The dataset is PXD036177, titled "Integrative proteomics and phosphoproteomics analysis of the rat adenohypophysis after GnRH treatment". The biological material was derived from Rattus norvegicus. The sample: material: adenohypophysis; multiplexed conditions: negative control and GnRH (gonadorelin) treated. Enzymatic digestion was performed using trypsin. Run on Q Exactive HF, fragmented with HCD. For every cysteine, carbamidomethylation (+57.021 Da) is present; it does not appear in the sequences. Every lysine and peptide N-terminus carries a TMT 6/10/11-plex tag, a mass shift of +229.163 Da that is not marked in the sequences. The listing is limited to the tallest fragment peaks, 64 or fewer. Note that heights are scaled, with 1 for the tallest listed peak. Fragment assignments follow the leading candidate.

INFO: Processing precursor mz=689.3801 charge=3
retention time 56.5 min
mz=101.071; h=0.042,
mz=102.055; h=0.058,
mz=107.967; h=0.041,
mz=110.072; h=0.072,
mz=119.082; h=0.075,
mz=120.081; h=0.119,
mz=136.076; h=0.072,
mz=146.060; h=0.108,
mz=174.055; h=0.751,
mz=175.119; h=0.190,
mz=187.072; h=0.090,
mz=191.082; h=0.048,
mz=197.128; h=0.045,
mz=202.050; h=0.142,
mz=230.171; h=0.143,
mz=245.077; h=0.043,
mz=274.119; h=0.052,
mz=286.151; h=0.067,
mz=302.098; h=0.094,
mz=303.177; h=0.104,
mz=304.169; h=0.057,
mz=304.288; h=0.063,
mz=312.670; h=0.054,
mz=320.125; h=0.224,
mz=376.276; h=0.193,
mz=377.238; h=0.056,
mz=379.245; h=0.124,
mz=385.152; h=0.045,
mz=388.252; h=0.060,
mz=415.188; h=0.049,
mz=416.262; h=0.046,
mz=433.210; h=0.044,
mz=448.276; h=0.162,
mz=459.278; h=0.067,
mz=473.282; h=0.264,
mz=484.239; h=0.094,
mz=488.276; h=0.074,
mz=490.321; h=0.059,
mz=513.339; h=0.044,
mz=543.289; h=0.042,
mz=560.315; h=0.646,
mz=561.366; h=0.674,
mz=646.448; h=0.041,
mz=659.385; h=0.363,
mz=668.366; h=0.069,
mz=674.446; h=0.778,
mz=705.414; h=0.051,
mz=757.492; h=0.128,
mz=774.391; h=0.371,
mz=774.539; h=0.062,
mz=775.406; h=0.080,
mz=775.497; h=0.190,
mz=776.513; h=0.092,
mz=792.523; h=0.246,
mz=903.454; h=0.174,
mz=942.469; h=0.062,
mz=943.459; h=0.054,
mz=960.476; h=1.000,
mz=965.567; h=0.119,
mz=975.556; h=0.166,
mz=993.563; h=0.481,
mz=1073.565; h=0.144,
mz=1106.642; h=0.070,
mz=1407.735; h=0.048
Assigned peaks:
mz,ion
175.12,y1
303.18,y2
416.26,y3
473.28,y4
560.32,y5
659.39,y6
903.45,y8
960.48,y9
1073.57,y10
377.24,b1
448.28,b2
561.37,b3
674.45,b4
775.50,b5
993.56,b6
1106.64,b7
1407.74,b10
286.15,y2-NH3
543.29,y5-NH3
942.47,y9-H2O
943.46,y9-NH3
975.56,b6-H2O
646.45,a4
965.57,a6
187.07,internal GE
245.08,internal ED
302.10,internal GED
320.13,internal TW[Dioxidation]
433.21,internal ITW[Dioxidation]
101.07,imm(Q)
102.06,imm(E)
120.08,imm(F)
230.17,cleaved tag
Top hit: FALITW[Dioxidation]IGEDVSGLQR (confidence 90%)
Calculated mass: 2065.1047 Da; Precursor error: +6.7 ppm; Share of listed intensity explained: 66%; Bonds covered: 14 of 15; Protein match: Coactosin-like protein (Cotl1, B0BNA5); Protein's organism: Rattus norvegicus; Observed mass: 2065.118 Da